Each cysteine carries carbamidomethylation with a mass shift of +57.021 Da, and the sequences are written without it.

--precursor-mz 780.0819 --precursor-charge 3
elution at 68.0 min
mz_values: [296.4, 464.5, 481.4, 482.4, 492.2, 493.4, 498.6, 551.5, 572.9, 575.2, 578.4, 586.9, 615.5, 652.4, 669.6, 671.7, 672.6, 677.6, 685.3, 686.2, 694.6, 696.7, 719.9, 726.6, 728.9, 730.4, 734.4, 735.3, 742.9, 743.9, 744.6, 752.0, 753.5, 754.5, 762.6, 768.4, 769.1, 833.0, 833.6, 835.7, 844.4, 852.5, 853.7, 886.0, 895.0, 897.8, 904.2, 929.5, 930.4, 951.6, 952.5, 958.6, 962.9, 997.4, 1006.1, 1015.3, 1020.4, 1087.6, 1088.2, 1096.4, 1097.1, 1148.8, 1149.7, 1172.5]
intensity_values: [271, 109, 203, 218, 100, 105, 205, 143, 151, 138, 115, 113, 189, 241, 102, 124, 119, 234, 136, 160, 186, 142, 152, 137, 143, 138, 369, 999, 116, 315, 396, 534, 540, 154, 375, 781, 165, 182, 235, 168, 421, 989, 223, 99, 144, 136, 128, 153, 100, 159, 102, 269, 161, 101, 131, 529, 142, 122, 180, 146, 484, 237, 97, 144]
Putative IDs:
#1 KGAIYNGPQGWGGTVVTTQLYK 0.99
Calculated mass: 2337.2117 Da
Error: +5.2 ppm
Bond coverage: 9 of 21
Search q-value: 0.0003
Observed mass: 2337.224 Da
Peak labels:
* 551.5 = y4
* 586.9 = b11^2
* 615.5 = b12^2
* 652.4 = y5
* 694.6 = b14^2
* 743.9 = b15^2
* 753.5 = y6
* 754.5 = y6 iso1
* 844.4 = b17^2
* 852.5 = y7
* 929.5 = b9
* 930.4 = b9 iso1
* 951.6 = y8
* 952.5 = y8 iso1
* 958.6 = b19^2 or a10
* 1015.3 = b20^2
* 1172.5 = b11

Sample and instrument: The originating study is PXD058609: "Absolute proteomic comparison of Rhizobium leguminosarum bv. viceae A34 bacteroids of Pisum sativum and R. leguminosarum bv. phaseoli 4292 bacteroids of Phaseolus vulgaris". Experimental condition: material: root nodule bacteroids. Enzymatic digestion was performed using trypsin. Mass spectrometer LTQ Orbitrap, fragmentation CID. MS2 resolution: low (0.5 m/z tolerance).